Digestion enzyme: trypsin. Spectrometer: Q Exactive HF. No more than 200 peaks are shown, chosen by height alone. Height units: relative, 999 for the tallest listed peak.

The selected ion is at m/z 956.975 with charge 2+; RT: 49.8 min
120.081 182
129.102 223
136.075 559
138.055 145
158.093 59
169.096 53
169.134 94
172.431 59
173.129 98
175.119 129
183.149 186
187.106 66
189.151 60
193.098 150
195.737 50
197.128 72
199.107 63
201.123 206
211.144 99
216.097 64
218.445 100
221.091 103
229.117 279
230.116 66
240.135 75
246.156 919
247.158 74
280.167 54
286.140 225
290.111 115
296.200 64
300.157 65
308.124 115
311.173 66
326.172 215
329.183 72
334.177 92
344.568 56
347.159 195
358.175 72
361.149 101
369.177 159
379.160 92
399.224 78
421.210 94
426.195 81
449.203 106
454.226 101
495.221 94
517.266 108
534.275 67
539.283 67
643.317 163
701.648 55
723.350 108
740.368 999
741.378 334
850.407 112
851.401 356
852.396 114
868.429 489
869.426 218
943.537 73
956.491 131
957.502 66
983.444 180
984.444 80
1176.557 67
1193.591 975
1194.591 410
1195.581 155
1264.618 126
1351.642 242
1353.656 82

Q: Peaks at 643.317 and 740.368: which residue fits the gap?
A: The difference is 97.051, which corresponds to proline (P), residue mass 97.053.

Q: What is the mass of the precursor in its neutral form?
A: The value is 1911.935 Da, the product of (m/z − 1.00728) and 2.

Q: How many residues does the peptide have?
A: A total of 18 residues.

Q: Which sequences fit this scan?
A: LDIGYSAPLDQPPNADAR - 99%

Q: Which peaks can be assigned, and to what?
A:
* 740.37 = y7
* 1193.59 = y11
* 246.16 = y2
* 136.08 = immonium Y
* 868.43 = y8
* 1194.59 = y11 13C
* 851.40 = y8-NH3
* 741.38 = y7 13C
* 229.12 = b2
* 1351.64 = y13
* 286.14 = int(DIG)
* 869.43 = y8 13C
* 326.17 = int(PLD)
* 201.12 = a2
* 183.15 = int(PL-CO)
* 983.44 = y9
* 643.32 = y6
* 193.10 = int(GY-CO)
* 175.12 = y1
* 1264.62 = y12
* 308.12 = int(GYS)
* 290.11 = int(GYS-H2O)
* 850.41 = y8-H2O
* 723.35 = y7-NH3
* 449.20 = int(DIGY)
* 221.09 = int(GY)
* 454.23 = int(PLDQ)
* 211.14 = int(PL)
* 421.21 = int(IGYS)
* 495.22 = int(PPNAD)
* 379.16 = int(GYSA)
* 334.18 = int(IGY)
* 984.44 = y9 13C
* 399.22 = b4
* 247.16 = y2 13C
* 1176.56 = y11-NH3
* 158.09 = y1-NH3
* 169.10 = int(AP)

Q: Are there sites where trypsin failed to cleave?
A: No site was missed.